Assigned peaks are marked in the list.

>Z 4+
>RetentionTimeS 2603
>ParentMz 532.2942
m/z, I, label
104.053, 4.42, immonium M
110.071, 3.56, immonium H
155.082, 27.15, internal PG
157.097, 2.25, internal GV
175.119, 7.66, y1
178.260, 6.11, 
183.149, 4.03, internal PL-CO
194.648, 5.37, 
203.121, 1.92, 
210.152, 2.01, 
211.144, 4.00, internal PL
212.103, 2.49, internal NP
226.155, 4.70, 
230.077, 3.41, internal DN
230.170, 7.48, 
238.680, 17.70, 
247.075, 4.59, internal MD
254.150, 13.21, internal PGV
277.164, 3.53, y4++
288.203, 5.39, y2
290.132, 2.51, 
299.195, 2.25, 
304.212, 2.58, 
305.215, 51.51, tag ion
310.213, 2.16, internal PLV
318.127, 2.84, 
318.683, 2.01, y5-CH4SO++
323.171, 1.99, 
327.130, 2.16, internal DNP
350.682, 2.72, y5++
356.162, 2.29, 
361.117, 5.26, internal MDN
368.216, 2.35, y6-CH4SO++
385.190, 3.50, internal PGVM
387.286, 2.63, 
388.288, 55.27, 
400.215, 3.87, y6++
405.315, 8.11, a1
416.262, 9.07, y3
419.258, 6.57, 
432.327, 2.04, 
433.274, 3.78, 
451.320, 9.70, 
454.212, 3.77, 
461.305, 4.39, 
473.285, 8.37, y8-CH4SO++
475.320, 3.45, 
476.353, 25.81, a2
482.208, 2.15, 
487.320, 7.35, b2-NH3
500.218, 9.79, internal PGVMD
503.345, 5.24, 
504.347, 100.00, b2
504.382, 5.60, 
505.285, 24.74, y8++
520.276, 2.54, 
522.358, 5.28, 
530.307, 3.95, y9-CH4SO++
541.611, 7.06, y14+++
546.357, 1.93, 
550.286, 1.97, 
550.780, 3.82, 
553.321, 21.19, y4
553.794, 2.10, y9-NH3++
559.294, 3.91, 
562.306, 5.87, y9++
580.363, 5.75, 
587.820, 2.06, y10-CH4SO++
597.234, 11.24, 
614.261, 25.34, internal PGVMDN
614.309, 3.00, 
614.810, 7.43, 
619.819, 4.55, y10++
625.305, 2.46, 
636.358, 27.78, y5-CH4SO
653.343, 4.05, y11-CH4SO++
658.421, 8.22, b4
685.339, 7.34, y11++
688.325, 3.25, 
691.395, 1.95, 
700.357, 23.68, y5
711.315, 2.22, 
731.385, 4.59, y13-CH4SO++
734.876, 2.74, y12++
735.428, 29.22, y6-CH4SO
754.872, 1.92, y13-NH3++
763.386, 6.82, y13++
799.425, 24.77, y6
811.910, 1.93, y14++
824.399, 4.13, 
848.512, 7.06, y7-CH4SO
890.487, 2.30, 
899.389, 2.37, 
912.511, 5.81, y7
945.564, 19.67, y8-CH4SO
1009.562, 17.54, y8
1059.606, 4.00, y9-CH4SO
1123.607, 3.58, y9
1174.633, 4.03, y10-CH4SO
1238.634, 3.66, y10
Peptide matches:
- K(tmtpro)APGVMDNPLVM(ox)HQLR [0.99]
Formula: C86[13C]7H157N25[15N]2O25S2
Precursor error: +0.8 ppm
Explained intensity: 73%
Bond coverage: 14 of 15
Measured neutral mass: 2125.148 Da
Order not shown by the fragments: K1-A2

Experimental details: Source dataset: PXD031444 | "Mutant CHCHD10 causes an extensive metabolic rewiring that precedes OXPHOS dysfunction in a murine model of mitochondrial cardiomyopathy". Organism(s): Mus musculus. Recorded for this sample: material: heart. Proteins were subjected to digestion with trypsin. Run on Orbitrap Fusion Lumos, fragmented with HCD.